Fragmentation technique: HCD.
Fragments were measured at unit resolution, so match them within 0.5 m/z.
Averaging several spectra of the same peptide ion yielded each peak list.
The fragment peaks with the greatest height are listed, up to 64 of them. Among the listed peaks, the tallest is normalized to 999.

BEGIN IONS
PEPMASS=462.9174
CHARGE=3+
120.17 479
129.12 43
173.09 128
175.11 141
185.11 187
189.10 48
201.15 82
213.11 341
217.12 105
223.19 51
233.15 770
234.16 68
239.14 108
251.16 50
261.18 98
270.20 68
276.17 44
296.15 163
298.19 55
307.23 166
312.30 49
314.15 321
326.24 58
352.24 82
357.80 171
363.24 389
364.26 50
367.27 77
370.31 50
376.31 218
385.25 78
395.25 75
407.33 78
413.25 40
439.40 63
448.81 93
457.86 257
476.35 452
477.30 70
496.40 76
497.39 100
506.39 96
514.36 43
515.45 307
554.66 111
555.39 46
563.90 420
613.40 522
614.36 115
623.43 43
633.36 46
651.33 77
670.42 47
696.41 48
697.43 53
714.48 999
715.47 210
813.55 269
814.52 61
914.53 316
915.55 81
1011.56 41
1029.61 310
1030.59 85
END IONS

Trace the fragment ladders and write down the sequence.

Precursor neutral mass is 1385.730 Da (m/z 462.9174, charge state 3+).

Stepping through the y ions from the C-terminus, beginning from water plus a proton (19.018):
y1 175.11: +156.09 = R
y2 276.17: +101.06 = T
y3 363.24: +87.07 = S
y4 476.35: +113.11 = L/I
y5 613.40: +137.05 = H
y6 714.48: +101.08 = T
y7 813.55: +99.07 = V
y8 914.53: +100.98 = T
y9 1029.61: +115.08 = D
Beyond the last y ion, up to the whole peptide (MH+): 357.13 = residues not identified by this step

What the steps support is [gap 357.13]DTVTHLSTR; they leave the rest open. L stands for leucine or isoleucine, which have the same mass.

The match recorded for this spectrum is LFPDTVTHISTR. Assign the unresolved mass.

LFP accounts for the 357.13 gap (calc. 357.205).
Its calculated mass is 1385.730 Da, and the precursor gives 1385.730.

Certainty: 99%
Fragment matches: 120.17 [Imm-F] | 175.11 [y1+] | 233.15 [a2+] | 239.14 [y6+++ or y4++] | 261.18 [b2+] | 276.17 [y2+] | 307.23 [y5++] | 357.80 [y6++] | 363.24 [y3+] | 364.26 [y3+ 13C] | 376.31 [y10+++] | 407.33 [y7++] | 448.81 [y8-H2O++] | 457.86 [y8++] | 476.35 [y4+] | 477.30 [y4+ 13C] | 506.39 [y9-H2O++] | 515.45 [y9++] | 563.90 [y10++] | 613.40 [y5+] | 614.36 [y5+ 13C] | 696.41 [y6-H2O+] | 697.43 [y6-NH3+] | 714.48 [y6+] | 715.47 [y6+ 13C] | 813.55 [y7+] | 814.52 [y7+ 13C] | 914.53 [y8+] | 915.55 [y8+ 13C] | 1011.56 [y9-H2O+] | 1029.61 [y9+] | 1030.59 [y9+ 13C]